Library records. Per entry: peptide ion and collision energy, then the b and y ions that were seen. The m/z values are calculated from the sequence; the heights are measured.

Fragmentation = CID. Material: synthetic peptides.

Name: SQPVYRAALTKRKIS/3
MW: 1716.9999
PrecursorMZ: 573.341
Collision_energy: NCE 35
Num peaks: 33
174.118 1 y3++
216.098 73 b2
219.134 2 y2
252.169 1 y4++
313.151 2 b3
316.216 1 y5++
347.229 3 y3
366.195 1 b6++
366.740 7 y6++
401.714 1 b7++
412.219 4 b4
423.282 8 y7++
437.233 2 b8++
493.775 4 b9++
494.319 5 y9++
503.330 16 y4
608.346 1 b11++
631.425 8 y5
653.901 32 y11++
686.396 5 b12++
703.436 30 y12++
731.383 2 b6
732.473 15 y6
750.444 13 b13++
751.962 999 y13++
802.421 1 b7
845.557 7 y7
873.458 5 b8
916.594 3 y8
986.542 2 b9
987.631 3 y9
1087.589 1 b10
1215.684 1 b11

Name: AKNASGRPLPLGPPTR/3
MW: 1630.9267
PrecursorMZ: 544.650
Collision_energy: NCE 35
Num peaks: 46
157.595 4 b3++
175.119 19 y1
187.113 13 y3++
193.113 1 b4++
200.139 48 b2
235.640 14 y4++
236.629 3 b5++
264.150 5 y5++
265.140 3 b6++
276.167 25 y2
314.182 62 b3
343.191 18 b7++
369.219 31 y7++
373.219 21 y3
385.219 27 b4
448.259 47 b9++
470.272 50 y4
472.251 48 b5
474.287 29 y9++
496.785 32 b10++
527.294 270 y5
529.273 40 b6
552.338 8 y10++
553.327 14 b11++
580.849 60 y11++
581.838 37 b12++
624.365 112 y12++
630.365 27 b13++
640.378 20 y6
659.883 181 y13++
678.891 12 b14++
685.374 37 b7
716.905 999 y14++
729.415 35 b15++
737.430 50 y7
782.427 4 b8
850.515 4 y8
895.511 20 b9
947.567 13 y9
992.564 2 b10
1103.668 1 y10
1105.648 2 b11
1160.690 1 y11
1162.669 2 b12
1259.722 1 b13
1356.775 1 b14

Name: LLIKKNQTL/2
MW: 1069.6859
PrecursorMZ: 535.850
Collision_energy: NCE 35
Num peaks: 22
227.175 427 b2
233.150 55 y2
298.728 5 b5++
302.177 58 y5++
340.259 86 b3
355.750 20 b6++
361.208 19 y3
366.224 71 y6++
419.779 53 b7++
422.766 999 y7++
468.354 27 b4
470.303 567 b8++
475.251 29 y4
479.308 874 y8++
596.449 64 b5
603.346 301 y5
710.492 41 b6
731.441 510 y6
838.551 95 b7
844.525 480 y7
939.599 13 b8
957.609 26 y8

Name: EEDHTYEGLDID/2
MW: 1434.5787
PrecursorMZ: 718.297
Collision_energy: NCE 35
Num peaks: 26
247.129 73 y2
259.092 3 b2
362.156 122 y3
374.119 4 b3
388.148 5 b6++
452.670 19 b7++
475.240 21 y4
481.180 25 b8++
511.178 36 b4
532.261 76 y5
537.722 112 b9++
589.254 33 y10++
595.236 900 b10++
612.226 87 b5
651.778 999 b11++
661.304 117 y6
775.289 98 b6
824.367 27 y7
904.332 185 b7
925.415 26 y8
961.353 44 b8
1062.474 10 y9
1074.438 522 b9
1177.501 5 y10
1189.464 645 b10
1302.548 6 b11

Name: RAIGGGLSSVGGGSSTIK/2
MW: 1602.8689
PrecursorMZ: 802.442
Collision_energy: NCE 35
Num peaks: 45
228.146 10 b2
260.197 72 y2
341.230 87 b3
361.245 82 y3
398.251 52 b4
400.225 19 b9++
403.224 6 y9++
448.277 88 y4
455.272 58 b5
478.270 47 b11++
490.256 6 y11++
506.780 55 b12++
512.294 94 b6
535.291 143 b13++
535.309 143 y5
546.798 12 y12++
575.309 9 y13++
578.807 172 b14++
592.330 99 y6
622.323 1 b15++
625.378 296 b7
632.331 30 y15++
649.352 151 y7
672.847 47 b16++
706.373 560 y8
712.410 303 b8
724.391 12 y17++
729.389 64 b17++
805.441 8 y9
892.473 138 y10
898.510 999 b10
955.532 408 b11
979.505 147 y11
1012.553 284 b12
1069.575 282 b13
1092.589 36 y12
1149.611 35 y13
1156.607 362 b14
1206.632 39 y14
1243.639 211 b15
1263.654 109 y15
1344.687 470 b16
1376.738 40 y16
1447.775 59 y17
1457.771 506 b17

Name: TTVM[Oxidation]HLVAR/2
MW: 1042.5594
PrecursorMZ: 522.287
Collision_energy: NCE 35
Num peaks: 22
175.119 125 y1
203.103 90 b2
246.156 172 y2
298.187 50 y5++
302.171 48 b3
345.224 336 y3
350.178 9 b6++
371.705 227 y6++
399.713 7 b7++
421.239 999 y7++
435.231 17 b8++
449.206 102 b4
458.309 350 y4
471.763 365 y8++
586.265 99 b5
595.367 632 y5
699.349 179 b6
742.403 526 y6
798.418 161 b7
841.471 302 y7
869.455 122 b8
942.519 4 y8

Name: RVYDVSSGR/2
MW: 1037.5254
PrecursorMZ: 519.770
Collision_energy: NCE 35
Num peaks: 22
175.119 109 y1
232.140 31 y2
253.140 2 y5++
256.177 16 b2
310.654 10 y6++
317.171 3 b5++
319.172 13 y3
392.185 8 y7++
404.203 10 b7++
406.204 41 y4
419.240 70 b3
432.714 20 b8++
441.719 17 y8++
505.273 999 y5
534.267 762 b4
620.300 38 y6
633.336 79 b5
720.367 52 b6
783.363 91 y7
807.400 46 b7
864.421 75 b8
882.432 116 y8

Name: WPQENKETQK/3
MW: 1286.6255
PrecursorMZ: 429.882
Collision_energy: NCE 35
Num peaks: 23
138.089 1 y2++
147.113 24 y1
188.613 4 y3++
253.134 6 y4++
275.171 7 y2
284.139 47 b2
317.182 22 y5++
374.203 375 y6++
376.219 113 y3
392.193 9 b6++
438.725 204 y7++
456.714 15 b7++
502.754 125 y8++
505.262 117 y4
507.238 21 b8++
541.241 69 b4
551.280 999 y9++
571.267 84 b9++
633.357 7 y5
655.283 8 b5
747.400 3 y6
783.378 5 b6
876.442 4 y7

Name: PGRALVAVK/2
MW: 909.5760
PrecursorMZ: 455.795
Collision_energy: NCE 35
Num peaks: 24
147.113 153 y1
155.081 2 b2
191.614 1 b4++
208.647 1 y4++
246.181 105 y2
248.156 19 b5++
265.189 1 y5++
297.690 36 b6++
311.183 30 b3
317.218 91 y3
333.208 211 b7++
378.758 10 y7++
382.220 14 b4
382.742 74 b8++
407.269 15 y8++
416.287 30 y4
495.304 53 b5
529.371 7 y5
594.372 192 b6
600.408 29 y6
665.409 687 b7
756.509 3 y7
764.478 999 b8
813.531 9 y8

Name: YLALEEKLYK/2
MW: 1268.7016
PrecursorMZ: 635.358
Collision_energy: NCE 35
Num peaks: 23
277.155 321 b2
310.176 88 y2
348.192 274 b3
405.224 23 y6++
423.260 101 y3
424.232 25 b7++
461.276 79 b4
461.766 79 y7++
480.774 2 b8++
497.284 626 y8++
551.355 132 y4
553.826 206 y9++
562.305 27 b9++
590.318 52 b5
680.398 216 y5
719.361 80 b6
809.440 493 y6
847.456 77 b7
922.524 398 y7
960.540 144 b8
993.562 999 y8
1106.646 36 y9
1123.603 189 b9

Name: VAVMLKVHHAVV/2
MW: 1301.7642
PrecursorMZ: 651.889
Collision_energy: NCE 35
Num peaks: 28
217.155 9 y2
270.181 49 b3
288.192 3 y3
331.193 1 y6++
371.238 28 b7++
395.240 6 y7++
401.222 39 b4
425.251 68 y4
451.782 22 y8++
508.297 105 b9++
514.306 77 b5
517.302 62 y9++
543.816 310 b10++
562.310 80 y5
566.837 123 y10++
593.350 999 b11++
602.355 66 y11++
642.401 458 b6
661.378 26 y6
741.469 63 b7
789.473 97 y7
878.528 112 b8
902.557 88 y8
1015.587 53 b9
1033.598 58 y9
1086.624 31 b10
1132.666 9 y10
1185.693 1 b11

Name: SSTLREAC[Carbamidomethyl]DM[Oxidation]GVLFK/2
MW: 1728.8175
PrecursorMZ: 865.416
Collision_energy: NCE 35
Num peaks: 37
276.119 35 b3
294.181 102 y2
373.196 76 b7++
389.203 24 b4
407.265 138 y3
413.212 20 y7++
453.211 19 b8++
493.228 49 y8++
506.334 38 y4
545.304 89 b5
563.355 59 y5
584.242 33 b10++
593.268 18 y10++
612.753 73 b11++
662.287 220 b12++
671.318 31 y11++
674.347 71 b6
710.391 550 y6
718.829 206 b13++
745.384 175 b7
778.384 73 y13++
792.363 145 b14++
825.417 172 y7
905.415 75 b8
985.448 52 y8
1020.441 999 b9
1056.485 65 y9
1167.477 73 b10
1185.528 81 y10
1224.498 50 b11
1323.567 237 b12
1341.629 8 y11
1436.651 228 b13
1454.713 17 y12
1555.761 57 y13
1583.719 124 b14
1642.793 3 y14

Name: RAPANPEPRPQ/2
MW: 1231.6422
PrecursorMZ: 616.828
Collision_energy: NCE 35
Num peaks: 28
228.146 8 b2
244.129 51 y2
304.169 1 b6++
325.198 1 b3
362.193 1 y6++
368.690 5 b7++
396.235 7 b4
400.230 2 y3
417.217 1 b8++
419.214 1 y7++
454.733 1 y8++
495.267 194 b9++
497.283 889 y4
503.259 11 y9++
510.278 55 b5
538.778 8 y10++
543.794 63 b10++
607.331 32 b6
626.326 2 y5
723.378 52 y6
736.374 999 b7
833.426 8 b8
837.421 12 y7
908.458 3 y8
989.528 11 b9
1005.511 63 y9
1076.548 35 y10
1086.580 6 b10

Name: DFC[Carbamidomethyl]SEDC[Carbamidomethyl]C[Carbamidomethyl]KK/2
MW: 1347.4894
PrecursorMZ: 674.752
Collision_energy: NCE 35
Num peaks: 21
263.103 60 b2
275.208 15 y2
355.652 1 y5++
420.173 7 y6++
423.133 145 b3
435.238 41 y3
463.689 18 y7++
510.165 12 b4
543.704 653 y8++
595.269 372 y4
617.238 999 y9++
639.208 37 b5
710.296 208 y5
754.235 76 b6
839.339 154 y6
914.266 16 b7
926.371 474 y7
1074.296 25 b8
1086.401 155 y8
1202.391 22 b9
1233.470 1 y9